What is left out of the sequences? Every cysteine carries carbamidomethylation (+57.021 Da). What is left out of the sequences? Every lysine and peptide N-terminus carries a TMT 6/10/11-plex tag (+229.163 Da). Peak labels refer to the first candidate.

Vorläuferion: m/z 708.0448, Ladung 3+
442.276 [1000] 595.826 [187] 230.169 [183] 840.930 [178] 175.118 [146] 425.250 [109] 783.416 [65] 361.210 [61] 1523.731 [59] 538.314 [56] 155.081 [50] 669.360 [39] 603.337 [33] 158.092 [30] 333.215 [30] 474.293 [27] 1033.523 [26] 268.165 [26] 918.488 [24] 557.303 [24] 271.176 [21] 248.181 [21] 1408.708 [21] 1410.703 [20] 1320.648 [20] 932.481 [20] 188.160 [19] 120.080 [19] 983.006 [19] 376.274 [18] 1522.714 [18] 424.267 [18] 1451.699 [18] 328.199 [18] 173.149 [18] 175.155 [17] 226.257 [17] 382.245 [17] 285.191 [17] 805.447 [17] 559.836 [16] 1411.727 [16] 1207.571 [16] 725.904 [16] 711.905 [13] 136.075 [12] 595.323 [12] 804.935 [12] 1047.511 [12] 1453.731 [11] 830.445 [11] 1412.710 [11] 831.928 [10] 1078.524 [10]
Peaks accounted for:
y1+ +R	175.118
y4+ +PGL	442.276
y5+ +D	557.303
y8+ +FLD	932.481
y9+ +D	1047.511
b1+ +M	361.210
b2+ +L	474.293
b3+ +E	603.337
b5++ +KD	538.314
b6++ +D	595.826
b7++ +F	669.360
b8++ +L	725.904
b9++ +D	783.416
b10++ +D	840.930
y1-NH3+	158.092
y2-NH3+	271.176
y3-NH3+	328.199
y4-H2O+	424.267
y4-NH3+	425.250
b10-H2O++	831.928
a1+	333.215
internal PG	155.081
internal PGL	268.165
immonium F	120.080
tag ion	230.169
Ranked matches:
1. MLEKDDFLDDPGLR | 0.99
PTMs: only the fixed ones
Precursor mass error: -2.6 ppm
Intensity explained: 82%
Backbone bonds with an ion: 10 of 13
Source protein: DNA-directed RNA polymerase III subunit RPC4 (POLR3D, P05423)
Position in protein: 157-170
Species: Homo sapiens

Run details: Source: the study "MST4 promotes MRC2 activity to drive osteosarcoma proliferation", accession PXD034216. Species of origin: Homo sapiens. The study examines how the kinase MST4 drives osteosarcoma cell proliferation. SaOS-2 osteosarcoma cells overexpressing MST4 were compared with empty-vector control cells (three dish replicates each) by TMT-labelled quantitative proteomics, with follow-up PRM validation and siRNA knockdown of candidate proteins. Peptides were produced with trypsin as the protease. MS/MS on Orbitrap Fusion, fragmentation by HCD.